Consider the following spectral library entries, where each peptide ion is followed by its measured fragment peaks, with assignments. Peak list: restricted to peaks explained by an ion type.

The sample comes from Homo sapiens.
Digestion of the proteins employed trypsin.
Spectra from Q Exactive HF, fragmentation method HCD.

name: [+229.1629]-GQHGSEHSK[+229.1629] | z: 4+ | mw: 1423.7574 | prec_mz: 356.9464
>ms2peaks
(609.332, 0.014) [b(4)+]
(600.368, 0.019) [y(3)+]
(552.310, 0.014) [b(3)+]
(524.315, 0.015) [a(3)+]
(463.307, 0.242) [y(2)+]
(445.297, 0.031) [y(2)-H2O+]
(415.250, 0.207) [b(2)+]
(413.206, 0.014) [b(6)++]
(411.162, 0.025) [internal HGSE]
(404.201, 0.015) [b(6)-H2O++]
(387.255, 0.125) [a(2)+]
(376.276, 0.150) [y(1)+]
(348.685, 0.039) [b(5)++]
(340.171, 0.012) [b(5)-NH3++]
(339.680, 0.055) [b(5)-H2O++]
(305.169, 0.085) [b(4)++]
(300.687, 0.034) [y(3)++]
(296.656, 0.018) [b(4)-NH3++]
(291.682, 0.052) [y(3)-H2O++]
(287.192, 0.137) [b(1)+]
(276.658, 0.059) [b(3)++]
(268.145, 0.043) [b(3)-NH3++]
(267.653, 0.013) [b(3)-H2O++]
(267.109, 0.022) [internal EH]
(259.197, 0.033) [a(1)+]
(249.098, 0.024) [internal EH-H2O]
(230.170, 0.204) [intact tag]
(225.098, 0.027) [internal HS]
(195.088, 0.030) [internal HG]
(145.061, 0.017) [internal GS]
(110.072, 1.000) [H immonium]
$$$$
Posterior probability: 99%

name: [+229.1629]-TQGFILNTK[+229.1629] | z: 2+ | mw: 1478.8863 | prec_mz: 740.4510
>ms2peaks
(1149.683, 0.039) [y(8)+]
(1132.657, 0.025) [y(8)-NH3+]
(1021.627, 0.062) [y(7)+]
(1003.577, 0.097) [b(7)+]
(964.602, 0.036) [y(6)+]
(889.535, 0.111) [b(6)+]
(861.539, 0.022) [a(6)+]
(817.534, 0.086) [y(5)+]
(776.451, 0.259) [b(5)+]
(748.456, 0.103) [a(5)+]
(731.938, 0.028) [precursor-NH3++]
(704.451, 0.197) [y(4)+]
(686.441, 0.020) [y(4)-H2O+]
(663.367, 0.421) [b(4)+]
(635.372, 0.274) [a(4)+]
(591.367, 0.211) [y(3)+]
(574.341, 0.026) [y(3)-NH3+]
(516.298, 0.197) [b(3)+]
(488.303, 0.024) [a(3)+]
(477.324, 0.158) [y(2)+]
(474.295, 0.132) [y(6)-NH3++]
(459.313, 0.021) [y(2)-H2O+]
(459.277, 0.118) [b(2)+]
(441.266, 0.024) [b(2)-H2O+]
(431.282, 0.044) [a(2)+]
(376.276, 0.255) [y(1)+]
(333.156, 0.037) [internal QGF]
(331.218, 0.175) [b(1)+]
(318.181, 0.021) [internal GFI]
(303.223, 0.118) [a(1)+]
(230.170, 1.000) [intact tag]
(120.081, 0.037) [F immonium]
$$$$
Posterior probability: 99%